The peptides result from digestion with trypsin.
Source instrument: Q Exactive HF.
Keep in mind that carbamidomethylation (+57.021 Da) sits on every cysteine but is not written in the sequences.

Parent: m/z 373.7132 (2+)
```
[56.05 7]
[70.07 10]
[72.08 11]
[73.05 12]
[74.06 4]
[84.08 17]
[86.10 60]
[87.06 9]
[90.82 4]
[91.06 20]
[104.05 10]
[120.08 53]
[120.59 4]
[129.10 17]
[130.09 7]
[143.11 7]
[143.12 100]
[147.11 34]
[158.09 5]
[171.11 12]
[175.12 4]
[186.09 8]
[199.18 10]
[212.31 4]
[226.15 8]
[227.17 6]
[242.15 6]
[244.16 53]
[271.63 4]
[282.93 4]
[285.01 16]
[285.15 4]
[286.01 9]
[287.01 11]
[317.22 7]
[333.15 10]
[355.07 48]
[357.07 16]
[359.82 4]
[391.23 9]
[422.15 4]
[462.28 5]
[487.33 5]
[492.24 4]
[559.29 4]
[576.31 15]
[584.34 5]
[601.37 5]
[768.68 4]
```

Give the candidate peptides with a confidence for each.
GLNAFPK
ID confidence: 99%

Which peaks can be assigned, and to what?
70.07 imm P | 84.08 imm K-NH3 | 86.10 imm L/I | 87.06 imm N | 120.08 imm F | 129.10 y1-H2O | 130.09 y1-NH3 | 143.12 a2 | 147.11 y1 | 158.09 internal NA-CO | 171.11 b2 | 186.09 internal NA | 226.15 y2-H2O | 244.16 y2 | 285.15 b3 | 333.15 internal NAF | 391.23 y3 | 559.29 y5-NH3 | 576.31 y5